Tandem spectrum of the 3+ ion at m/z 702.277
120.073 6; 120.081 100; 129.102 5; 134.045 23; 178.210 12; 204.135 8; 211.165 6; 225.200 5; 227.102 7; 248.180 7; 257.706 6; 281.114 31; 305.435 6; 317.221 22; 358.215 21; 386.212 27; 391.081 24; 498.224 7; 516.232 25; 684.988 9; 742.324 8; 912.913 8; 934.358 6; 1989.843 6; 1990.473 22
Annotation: y1 +D 134.045 | y2 +F 281.114 | b4 516.232 | b6 +PE 742.324 | b4-H2O 498.224 | int EP 227.102 | immonium F 120.081
Proposed sequence: KEEEPEESDDDM(ox)GFGLFD
Est. probability: 60%
Other contenders: something else, 40%
Neutral mass: 2103.809 Da

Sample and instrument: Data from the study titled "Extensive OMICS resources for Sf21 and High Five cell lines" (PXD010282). Species listed for the study: Spodoptera frugiperda and Trichoplusia ni. Sample details: strain: High Five; material: cells; extract: tryptic peptides, high pH reversed-phase prefractionated; method: MaxQuant Andromeda peak list, HCD FTMS. Proteolysis: trypsin. Multiply charged fragments may be listed at their singly charged m/z, since the data were charge-deconvoluted.